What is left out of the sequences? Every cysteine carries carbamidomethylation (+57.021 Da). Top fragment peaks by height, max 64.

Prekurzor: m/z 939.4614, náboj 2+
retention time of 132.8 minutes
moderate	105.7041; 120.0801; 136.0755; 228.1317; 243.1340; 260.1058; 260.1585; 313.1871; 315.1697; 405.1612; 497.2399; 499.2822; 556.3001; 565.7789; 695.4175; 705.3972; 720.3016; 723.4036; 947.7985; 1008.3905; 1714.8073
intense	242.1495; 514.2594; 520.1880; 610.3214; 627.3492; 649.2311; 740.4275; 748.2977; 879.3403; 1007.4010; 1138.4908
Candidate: ALQSNIIPFCDEVMQL, probability 0.90
Formula: C82H132N20O26S2
Calculated monoisotopic mass: 1876.9063 Da
Intensity explained: 71%
Backbone bonds with an ion: 5 of 15
Protein: Importin subunit beta-1 (KPNB1, Q14974)
Position in protein: 680-695
Organism: Homo sapiens
Specificity: one end was not made by the enzyme
Stretches of unproven order: A1-Q3, S4-N5, P8-M14, Q15-L16
Peak identities: imm(F) at 120.0801, internal NI at 228.1317, y2-18 at 242.1495, y2-17 at 243.1340, internal MQ at 260.1058, y2 at 260.1585, b3 at 313.1871, internal PFC at 405.1612, b5-17 at 497.2399, b5 at 514.2594, internal PFCD at 520.1880, b6-17 at 610.3214, b6 at 627.3492, internal PFCDE at 649.2311, b7-17 at 723.4036, b7 at 740.4275, internal PFCDEV at 748.2977, y9 at 1138.4908

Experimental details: Material from Homo sapiens was analysed. Sample details: strain: HEK293T; material: cells; genotype: overexpression of FLAG-tagged LARS; extract: anti-FLAG affinity purification, in-gel digest of LARS band. Digestion: trypsin. Run on Orbitrap Eclipse.